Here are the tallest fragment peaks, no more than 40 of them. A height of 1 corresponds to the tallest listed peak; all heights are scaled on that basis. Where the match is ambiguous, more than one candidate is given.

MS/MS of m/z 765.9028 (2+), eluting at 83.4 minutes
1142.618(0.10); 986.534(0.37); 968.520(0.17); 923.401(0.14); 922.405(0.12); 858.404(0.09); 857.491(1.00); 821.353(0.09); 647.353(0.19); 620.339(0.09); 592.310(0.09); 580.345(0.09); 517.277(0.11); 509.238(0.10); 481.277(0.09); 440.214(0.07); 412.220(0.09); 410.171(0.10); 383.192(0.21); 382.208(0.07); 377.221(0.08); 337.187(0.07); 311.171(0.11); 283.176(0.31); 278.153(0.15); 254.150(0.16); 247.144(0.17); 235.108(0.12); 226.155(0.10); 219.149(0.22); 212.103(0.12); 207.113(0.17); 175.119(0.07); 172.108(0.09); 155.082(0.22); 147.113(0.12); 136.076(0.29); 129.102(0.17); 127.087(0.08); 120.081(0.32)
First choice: AYGPGVEPIGNVVMK - confident
Modifications: none
Chemical formula: C69H111N17O20S
Calculated monoisotopic mass: 1529.7912 Da
Intensity explained: 64%
Bond coverage: 9 of 14
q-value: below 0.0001
Neutral mass: 1529.791 Da
Stretches of unproven order: A1-Y2, G5-V6, P8-I9, G10-V12
Annotation: 857.491 -> y8 | 986.534 -> y9 | 136.076 -> imm(Y) | 155.082 -> internal GP | 383.192 -> internal PGVE | 647.353 -> y6 | 968.520 -> y9-18 | 207.113 -> a2 | 129.102 -> y1-18 | 254.150 -> internal PGV | 278.153 -> y2 | 235.108 -> b2 | 212.103 -> internal GPG | 147.113 -> y1 | 311.171 -> internal GPGV | 1142.618 -> y11 | 580.345 -> internal PIGNVV | 620.339 -> y12^2 | 481.277 -> internal PIGNV | 377.221 -> y3 | 127.087 -> internal GP-28 | 382.208 -> internal PIGN

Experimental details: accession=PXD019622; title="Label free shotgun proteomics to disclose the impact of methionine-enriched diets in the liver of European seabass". Sampled organism(s): Dicentrarchus labrax. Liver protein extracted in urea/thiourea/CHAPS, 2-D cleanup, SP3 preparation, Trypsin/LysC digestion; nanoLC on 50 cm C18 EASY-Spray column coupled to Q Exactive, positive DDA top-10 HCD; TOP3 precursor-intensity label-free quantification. Cleaved with trypsin. The experiment used Q Exactive as its mass spectrometer.